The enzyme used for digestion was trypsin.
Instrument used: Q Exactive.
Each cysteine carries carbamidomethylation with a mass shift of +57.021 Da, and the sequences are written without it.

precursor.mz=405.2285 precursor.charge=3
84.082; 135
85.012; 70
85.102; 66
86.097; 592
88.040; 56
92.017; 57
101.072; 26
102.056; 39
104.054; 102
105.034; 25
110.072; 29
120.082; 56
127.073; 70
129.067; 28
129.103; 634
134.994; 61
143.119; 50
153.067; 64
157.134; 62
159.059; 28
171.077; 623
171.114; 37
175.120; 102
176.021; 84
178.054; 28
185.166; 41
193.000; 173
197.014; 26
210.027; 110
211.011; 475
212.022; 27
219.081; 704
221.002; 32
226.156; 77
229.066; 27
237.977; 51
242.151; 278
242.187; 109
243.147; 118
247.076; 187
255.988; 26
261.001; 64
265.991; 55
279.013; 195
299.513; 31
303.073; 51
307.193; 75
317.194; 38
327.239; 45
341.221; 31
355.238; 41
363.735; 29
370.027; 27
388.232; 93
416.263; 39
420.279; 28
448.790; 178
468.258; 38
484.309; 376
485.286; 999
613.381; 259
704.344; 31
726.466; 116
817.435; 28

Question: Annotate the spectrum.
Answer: 485.286 is y5 | 219.081 is a2 | 86.097 is imm(L/I) | 484.309 is y10^2 | 242.151 is internal AGL | 613.381 is y6 | 247.076 is b2 | 448.790 is y9^2 | 84.082 is imm(K-NH3) | 243.147 is y5^2 | 726.466 is y7 | 242.187 is internal LK | 104.054 is imm(M) | 175.120 is y1 | 388.232 is y4 | 226.156 is internal KP | 307.193 is y6^2 | 88.040 is a1 | 143.119 is internal GL-CO | 355.238 is internal AGLL | 317.194 is y3 | 468.258 is y5-NH3 | 171.114 is internal GL | 363.735 is y7^2 | 420.279 is y8^2 | 129.067 is internal AG | 229.066 is b2-H2O | 101.072 is internal AG-CO

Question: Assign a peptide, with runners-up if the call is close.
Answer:
  DMAGLLKPAAAR	99%

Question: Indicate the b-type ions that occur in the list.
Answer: b2.

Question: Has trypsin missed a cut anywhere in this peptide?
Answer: There are none.

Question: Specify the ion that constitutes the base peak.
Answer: m/z 485.286 = y5; the last 5 residues (PAAAR), charge 1+.